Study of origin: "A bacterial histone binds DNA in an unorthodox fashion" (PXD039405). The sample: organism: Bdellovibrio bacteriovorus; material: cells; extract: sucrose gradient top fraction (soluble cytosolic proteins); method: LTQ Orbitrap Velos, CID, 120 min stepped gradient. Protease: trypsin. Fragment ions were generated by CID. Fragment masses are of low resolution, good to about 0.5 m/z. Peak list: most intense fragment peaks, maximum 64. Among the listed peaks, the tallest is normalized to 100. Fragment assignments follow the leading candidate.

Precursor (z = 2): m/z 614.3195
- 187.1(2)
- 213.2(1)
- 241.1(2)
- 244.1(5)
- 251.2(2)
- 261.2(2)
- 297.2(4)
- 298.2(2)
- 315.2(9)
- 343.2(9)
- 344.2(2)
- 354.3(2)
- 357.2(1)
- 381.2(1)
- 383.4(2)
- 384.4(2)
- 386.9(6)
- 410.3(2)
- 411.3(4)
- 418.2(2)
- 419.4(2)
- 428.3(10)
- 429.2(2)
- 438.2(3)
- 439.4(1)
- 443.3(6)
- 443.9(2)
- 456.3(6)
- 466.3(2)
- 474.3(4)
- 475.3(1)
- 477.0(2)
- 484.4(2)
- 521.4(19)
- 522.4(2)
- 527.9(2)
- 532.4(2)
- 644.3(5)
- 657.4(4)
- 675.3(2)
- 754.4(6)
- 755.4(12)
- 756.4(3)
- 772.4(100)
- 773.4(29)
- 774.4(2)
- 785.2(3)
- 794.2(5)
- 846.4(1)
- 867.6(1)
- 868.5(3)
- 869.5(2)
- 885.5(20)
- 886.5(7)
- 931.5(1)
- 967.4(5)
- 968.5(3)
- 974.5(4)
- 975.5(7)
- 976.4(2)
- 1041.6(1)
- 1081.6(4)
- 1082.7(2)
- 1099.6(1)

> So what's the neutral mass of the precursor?
The m/z less the proton mass (1.00728), all multiplied by 2, is 1226.624 Da.

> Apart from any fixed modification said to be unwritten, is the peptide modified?
Negative.

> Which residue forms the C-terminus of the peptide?
Lysine, K.

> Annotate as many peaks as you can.
y2 at 261.2, y5 at 675.3, y6 at 772.4, y6^2 at 386.9, y7 at 885.5, y7^2 at 443.3, y9^2 at 521.4, b4 at 343.2, b5 at 456.3, b9 at 967.4, b10 at 1081.6, y5-H2O at 657.4, y6-H2O at 754.4, y6-NH3 at 755.4, y7-NH3 at 868.5, b5-H2O at 438.2, a4 at 315.2, a5 at 428.3, y6-NH3 isotope at 756.4, y6 isotope at 773.4, y7-NH3 isotope at 869.5, y7 isotope at 886.5, b9 isotope at 968.5, b10 isotope at 1082.7

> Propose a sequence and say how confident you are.
GEGVIPERENK (prob. 99%)

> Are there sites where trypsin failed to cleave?
1 skipped, after R8.

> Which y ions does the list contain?
y2, y5, y6, y7 and y9.

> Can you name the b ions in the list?
b4, b5, b9 and b10.